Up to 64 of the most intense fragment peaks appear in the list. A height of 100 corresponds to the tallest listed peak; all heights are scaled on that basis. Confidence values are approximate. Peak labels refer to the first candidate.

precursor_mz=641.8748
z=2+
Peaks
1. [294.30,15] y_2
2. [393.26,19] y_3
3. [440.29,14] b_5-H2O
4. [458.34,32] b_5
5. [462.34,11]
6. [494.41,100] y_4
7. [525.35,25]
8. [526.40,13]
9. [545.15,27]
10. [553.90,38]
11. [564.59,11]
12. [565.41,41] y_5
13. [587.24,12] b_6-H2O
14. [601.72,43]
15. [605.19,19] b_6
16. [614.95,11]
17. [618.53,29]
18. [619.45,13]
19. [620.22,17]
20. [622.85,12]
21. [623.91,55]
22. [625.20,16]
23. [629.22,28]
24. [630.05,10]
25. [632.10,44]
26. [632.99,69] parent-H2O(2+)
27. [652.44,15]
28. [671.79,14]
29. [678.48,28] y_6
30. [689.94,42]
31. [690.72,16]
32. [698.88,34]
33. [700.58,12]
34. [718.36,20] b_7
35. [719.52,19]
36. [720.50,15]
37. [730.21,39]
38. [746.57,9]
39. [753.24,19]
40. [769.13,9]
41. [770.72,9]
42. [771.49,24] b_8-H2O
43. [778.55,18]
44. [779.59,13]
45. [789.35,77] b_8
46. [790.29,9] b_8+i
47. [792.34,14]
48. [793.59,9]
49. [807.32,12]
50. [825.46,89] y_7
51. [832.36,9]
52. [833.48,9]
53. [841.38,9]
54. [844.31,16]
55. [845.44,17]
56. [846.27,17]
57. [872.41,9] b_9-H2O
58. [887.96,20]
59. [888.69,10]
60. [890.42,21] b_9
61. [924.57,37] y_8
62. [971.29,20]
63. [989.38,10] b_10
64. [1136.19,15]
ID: ASSLVFLATVFK, firm
Chemical formula: C62H99N13O16; Theoretical neutral mass: 1281.7333 Da; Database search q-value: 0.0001; Stretches of unproven order: A1-L4, F11-K12

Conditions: Organisms in this study: Bathymodiolus thermophilus and Bathymodiolus azoricus. The sample: material: gill tissue. Proteins were cut into peptides with trypsin. Low-resolution MS/MS; allow 0.5 m/z on fragment masses.